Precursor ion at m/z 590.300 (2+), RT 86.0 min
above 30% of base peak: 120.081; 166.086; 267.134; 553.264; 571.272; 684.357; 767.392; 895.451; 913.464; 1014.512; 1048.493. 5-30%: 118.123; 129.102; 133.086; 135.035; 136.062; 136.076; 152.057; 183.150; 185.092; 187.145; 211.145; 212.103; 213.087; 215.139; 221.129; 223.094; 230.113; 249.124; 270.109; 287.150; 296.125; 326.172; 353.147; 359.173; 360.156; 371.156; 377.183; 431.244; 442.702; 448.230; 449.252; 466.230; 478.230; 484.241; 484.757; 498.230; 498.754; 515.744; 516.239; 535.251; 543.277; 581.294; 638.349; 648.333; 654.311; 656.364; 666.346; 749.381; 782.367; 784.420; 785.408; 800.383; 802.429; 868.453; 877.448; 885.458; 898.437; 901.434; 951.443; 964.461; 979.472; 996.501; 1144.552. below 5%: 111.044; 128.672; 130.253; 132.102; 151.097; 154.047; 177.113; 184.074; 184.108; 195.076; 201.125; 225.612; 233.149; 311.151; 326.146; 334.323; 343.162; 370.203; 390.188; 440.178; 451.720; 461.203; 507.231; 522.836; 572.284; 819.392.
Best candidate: LPDGTSLTQTF [very high]
Molecular formula: C52H82N12O19
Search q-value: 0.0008
Organism: Homo sapiens
Measured neutral mass: 1178.585 Da
Fragment matches: 166.086 (y(1) +F), 267.134 (y(2) +T), 211.145 (b(2) +LP), 326.172 (b(3) +D), 484.241 (b(5) +GT), 571.272 (b(6) +S), 684.357 (b(7) +L), 785.408 (b(8) +T), 913.464 (b(9) +Q), 1014.512 (b(10) +T), 249.124 (y(2)-H2O), 377.183 (y(3)-H2O), 478.230 (y(4)-H2O), 951.443 (y(9)-H2O), 1048.493 (y(10)-H2O), 466.230 (b(5)-H2O), 553.264 (b(6)-H2O), 666.346 (b(7)-H2O), 767.392 (b(8)-H2O), 895.451 (b(9)-H2O), 996.501 (b(10)-H2O), 183.150 (a(2)), 543.277 (a(6)), 656.364 (a(7)), 581.294 (precursor-H2O^2), 185.092 (internal-PD-CO), 187.145 (internal-LT-CO), 201.125 (internal-SL), 212.103 (internal-TQ-H2O), 213.087 (internal-PD), 215.139 (internal-LT), 230.113 (internal-TQ), 270.109 (internal-PDG), 371.156 (internal-PDGT), 120.081 (immonium F)

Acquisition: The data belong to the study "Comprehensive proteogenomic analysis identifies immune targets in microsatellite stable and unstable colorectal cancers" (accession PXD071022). The biological material was derived from Homo sapiens. Take into account that no protease digestion was applied to these peptides. Data acquired on Orbitrap Ascend.